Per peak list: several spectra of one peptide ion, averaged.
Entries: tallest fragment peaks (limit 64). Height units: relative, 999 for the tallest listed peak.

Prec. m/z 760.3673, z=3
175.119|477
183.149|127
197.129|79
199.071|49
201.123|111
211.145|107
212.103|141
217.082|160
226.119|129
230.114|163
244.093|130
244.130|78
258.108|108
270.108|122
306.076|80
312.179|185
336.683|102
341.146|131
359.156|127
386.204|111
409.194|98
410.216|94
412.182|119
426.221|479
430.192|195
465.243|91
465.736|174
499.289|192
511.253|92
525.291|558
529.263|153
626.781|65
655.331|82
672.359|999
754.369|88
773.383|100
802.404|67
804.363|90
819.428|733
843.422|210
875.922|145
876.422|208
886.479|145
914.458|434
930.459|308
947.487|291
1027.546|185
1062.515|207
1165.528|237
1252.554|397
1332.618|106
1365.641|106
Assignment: AASEAVKDAALSCDQFFVNHR
Estimated confidence: 99%
Not ruled out: none
Mods: none
Elemental formula: C98H151N29O32S
Intensity explained: 88%
Protein's organism: Escherichia coli
Stretches of unproven order: A1-S3, K7-A9
Interpreted peaks:
175.119|477 <y(1)+>
183.149|127 <?>
197.129|79 <?>
199.071|49 <internal SE-H2O>
201.123|111 <internal LS>
211.145|107 <?>
212.103|141 <b(3)-H2O+>
217.082|160 <internal SE>
226.119|129 <?>
230.114|163 <b(3)+>
244.093|130 <internal DQ>
244.130|78 <internal KD>
258.108|108 <internal DAA>
270.108|122 <?>
306.076|80 <internal SCD>
312.179|185 <y(2)+>
336.683|102 <y(5)++>
341.146|131 <b(4)-H2O+>
359.156|127 <b(4)+>
386.204|111 <internal KDAA>
409.194|98 <y(3)-NH3+>
410.216|94 <y(6)++>
412.182|119 <b(5)-H2O+>
426.221|479 <y(3)+>
430.192|195 <b(5)+>
465.243|91 <?>
465.736|174 <y(7)-NH3++>
499.289|192 <?>
511.253|92 <b(6)-H2O+>
525.291|558 <y(4)+>
529.263|153 <b(6)+>
626.781|65 <y(10)++>
655.331|82 <y(5)-NH3+>
672.359|999 <y(5)+>
754.369|88 <?>
773.383|100 <?>
802.404|67 <y(6)-NH3+>
804.363|90 <?>
819.428|733 <y(6)+>
843.422|210 <b(9)+>
875.922|145 <y(15)++>
876.422|208 <y(15)++ M+1>
886.479|145 <?>
914.458|434 <b(10)+>
930.459|308 <y(7)-NH3+>
947.487|291 <y(7)+>
1027.546|185 <b(11)+>
1062.515|207 <y(8)+>
1165.528|237 <y(9)+>
1252.554|397 <y(10)+>
1332.618|106 <b(14)+>
1365.641|106 <y(11)+>

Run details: The sample was prepared from Escherichia coli. Peptide fragmentation: HCD.